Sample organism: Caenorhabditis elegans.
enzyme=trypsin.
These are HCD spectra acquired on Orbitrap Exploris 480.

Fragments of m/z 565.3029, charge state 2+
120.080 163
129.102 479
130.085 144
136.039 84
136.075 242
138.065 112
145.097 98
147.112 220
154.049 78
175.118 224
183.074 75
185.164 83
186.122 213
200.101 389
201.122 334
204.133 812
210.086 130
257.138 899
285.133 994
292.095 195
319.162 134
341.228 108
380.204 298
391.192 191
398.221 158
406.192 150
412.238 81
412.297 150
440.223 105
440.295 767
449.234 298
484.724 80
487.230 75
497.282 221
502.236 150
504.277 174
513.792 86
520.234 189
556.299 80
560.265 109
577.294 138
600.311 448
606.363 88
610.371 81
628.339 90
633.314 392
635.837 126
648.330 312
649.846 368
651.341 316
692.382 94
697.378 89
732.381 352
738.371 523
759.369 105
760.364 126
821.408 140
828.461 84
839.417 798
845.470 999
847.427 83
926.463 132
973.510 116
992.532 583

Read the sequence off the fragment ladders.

The uncharged mass of the precursor at m/z 565.3029 (2+) is 1128.591 Da.

In the y series, reading runs from the C-terminus and begins at water plus a proton (19.018):
y1 147.112: +128.094 = K
y2 204.133: +57.021 = G
y3 319.162: +115.029 = D
y4 406.192: +87.030 = S
y5 520.234: +114.042 = N
y6 633.314: +113.080 = L/I
y7 732.381: +99.067 = V
y8 845.470: +113.089 = L/I
y9 992.532: +147.062 = F
From the last y ion to the whole peptide (MH+): 137.07 = H

The b series is read from the N-terminus and starts from a proton (1.007):
b2 285.133: +284.126 = perhaps F + H (order unknown)
b3 398.221: +113.088 = L/I
b4 497.282: +99.061 = V
b5 610.371: +113.089 = L/I
b? 926.463: +316.092 = residues left unassigned
End of the b ladder to MH+ - H2O: 185.12 = perhaps G + K (order unknown)

Answer: the peptide is HFLVINSDGK, with calculated mass 1128.593 Da. Note that the steps do not separate L from I.

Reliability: very high, 99%
Ions assigned:
y1 +K	147.112
y2 +G	204.133
y3 +D	319.162
y4 +S	406.192
y5 +N	520.234
y6 +I	633.314
y7 +V	732.381
y8 +L	845.470
y9 +F	992.532
b2 +HF	285.133
b3 +L	398.221
b4 +V	497.282
b5 +I	610.371
b8 +NSD	926.463
y1-18	129.102
y1-17	130.085
y2-18	186.122
y8-17	828.461
b3-18	380.204
a2	257.138
parent-18^2	556.299
F immonium	120.080